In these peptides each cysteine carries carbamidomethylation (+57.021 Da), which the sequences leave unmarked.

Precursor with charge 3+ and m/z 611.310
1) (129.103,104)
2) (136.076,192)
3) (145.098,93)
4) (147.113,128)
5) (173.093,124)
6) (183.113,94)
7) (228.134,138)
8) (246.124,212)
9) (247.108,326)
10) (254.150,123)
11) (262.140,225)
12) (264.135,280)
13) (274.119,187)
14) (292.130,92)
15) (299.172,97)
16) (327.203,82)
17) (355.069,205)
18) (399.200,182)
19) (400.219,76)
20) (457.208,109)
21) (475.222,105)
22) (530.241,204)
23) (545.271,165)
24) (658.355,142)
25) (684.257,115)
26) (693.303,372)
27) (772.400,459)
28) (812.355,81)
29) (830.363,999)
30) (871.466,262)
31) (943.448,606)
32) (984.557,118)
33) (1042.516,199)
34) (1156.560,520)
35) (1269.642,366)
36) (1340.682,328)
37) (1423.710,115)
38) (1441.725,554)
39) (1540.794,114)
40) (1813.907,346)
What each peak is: y1 147.113 | y2 262.140 | y3 399.200 | y4 530.241 | y5 693.303 | y6 830.363 | y7 943.448 | y8 1042.516 | y9 1156.560 | y10 1269.642 | y11 1340.682 | y12 1441.725 | y13 1540.794 | b2 292.130 | y1-H2O 129.103 | y6-H2O 812.355 | y12-H2O 1423.710 | b2-H2O 274.119 | b4-NH3 475.222 | b5-H2O 545.271 | b6-H2O 658.355 | b7-H2O 772.400 | b8-H2O 871.466 | b9-H2O 984.557 | a2 264.135 | internal-TA-CO 145.098 | internal-TA 173.093 | internal-LN 228.134 | internal-ALN 299.172 | internal-LNV 327.203 | internal-TALN 400.219 | immonium Y 136.076
Likeliest peptide: QYVTALNVIHYMHDK - 0.99
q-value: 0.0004

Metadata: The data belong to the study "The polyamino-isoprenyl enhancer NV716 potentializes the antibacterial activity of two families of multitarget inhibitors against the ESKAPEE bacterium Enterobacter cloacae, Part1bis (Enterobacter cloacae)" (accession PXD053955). Sample source (organism): Enterobacter cloacae. Experimental condition: strain: ATCC 23355; material: cell lysate; extract: streptavidin enrichment of click-labelled proteins. Proteins were digested with trypsin. MS instrument: Q Exactive Plus. Multiply charged fragments may be listed at their singly charged m/z, since the data were charge-deconvoluted.